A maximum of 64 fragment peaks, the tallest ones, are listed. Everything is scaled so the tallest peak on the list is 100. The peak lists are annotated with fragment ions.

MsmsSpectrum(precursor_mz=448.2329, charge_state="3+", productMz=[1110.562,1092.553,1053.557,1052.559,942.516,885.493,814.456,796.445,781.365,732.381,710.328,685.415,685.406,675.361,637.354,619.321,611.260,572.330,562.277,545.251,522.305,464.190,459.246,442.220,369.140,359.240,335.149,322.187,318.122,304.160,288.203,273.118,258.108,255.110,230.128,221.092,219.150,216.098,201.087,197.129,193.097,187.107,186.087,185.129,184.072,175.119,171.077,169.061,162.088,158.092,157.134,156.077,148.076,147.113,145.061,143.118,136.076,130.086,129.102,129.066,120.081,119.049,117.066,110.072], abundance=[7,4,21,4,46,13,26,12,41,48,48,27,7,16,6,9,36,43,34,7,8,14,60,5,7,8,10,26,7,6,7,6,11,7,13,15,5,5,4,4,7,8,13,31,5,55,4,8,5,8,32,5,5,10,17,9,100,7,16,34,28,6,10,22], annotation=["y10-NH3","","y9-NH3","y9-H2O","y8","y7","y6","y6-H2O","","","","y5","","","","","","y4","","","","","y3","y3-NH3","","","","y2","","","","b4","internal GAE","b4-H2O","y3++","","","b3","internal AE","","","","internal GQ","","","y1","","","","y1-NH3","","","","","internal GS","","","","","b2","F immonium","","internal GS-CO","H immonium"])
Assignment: AGSGQGAELIHFR
Certainty: confident
Modifications: none | Elemental formula: C58H91N19O18 | Precursor mass error: -1.5 ppm | Explained intensity: 46% | Bonds covered: 11 of 12 | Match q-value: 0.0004 | Source protein: Intermembrane lipid transfer protein VPS13B isoform X1 (LOC118268317, A0A9R0F2I5) | Species: Spodoptera frugiperda | Observed mass: 1341.677 Da | Stretches of unproven order: A1-G2

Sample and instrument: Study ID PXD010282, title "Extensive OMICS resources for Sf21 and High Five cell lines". Organisms in this study: Spodoptera frugiperda and Trichoplusia ni. Recorded for this sample: strain: Sf21; material: cells; extract: tryptic peptides, high pH reversed-phase prefractionated; method: MaxQuant Andromeda peak list, HCD FTMS. The protease here was trypsin. Fragments with a clear isotope pattern were recalculated as singly charged ions.